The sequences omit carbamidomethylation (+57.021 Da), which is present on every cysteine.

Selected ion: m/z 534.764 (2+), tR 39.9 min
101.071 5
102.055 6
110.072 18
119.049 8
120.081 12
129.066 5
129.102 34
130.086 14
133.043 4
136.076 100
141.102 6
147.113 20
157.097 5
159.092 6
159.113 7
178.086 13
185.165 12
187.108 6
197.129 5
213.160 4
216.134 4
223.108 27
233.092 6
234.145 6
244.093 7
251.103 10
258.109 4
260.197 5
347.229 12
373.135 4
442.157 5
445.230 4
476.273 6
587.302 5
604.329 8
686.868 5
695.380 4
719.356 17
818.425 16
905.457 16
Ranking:
* YSVDQESLK | near certain, 99%
Modifications: none | Chemical formula: C46H73N11O18 | Matched intensity: 73% | Precursor neutral mass: 1067.513 Da | Residues the ladder does not order: none
Peak labels: 101.071 is imm(Q) | 102.055 is imm(E) | 129.102 is y1-H2O+ | 130.086 is y1-NH3+ | 136.076 is imm(Y) | 147.113 is y1+ | 159.113 is internal SV-CO | 187.108 is internal SV | 223.108 is a2+ | 233.092 is b2-H2O+ | 244.093 is internal DQ | 251.103 is b2+ | 258.109 is internal QE | 260.197 is y2+ | 347.229 is y3+ | 373.135 is internal DQE | 476.273 is y4+ | 587.302 is y5-NH3+ | 604.329 is y5+ | 719.356 is y6+ | 818.425 is y7+ | 905.457 is y8+

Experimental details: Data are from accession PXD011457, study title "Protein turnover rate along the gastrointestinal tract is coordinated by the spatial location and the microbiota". Sample species: Mus musculus. Conditions of this sample: fraction: SAX fraction pH 11. Proteolytic enzyme: trypsin. The fragments were produced by HCD.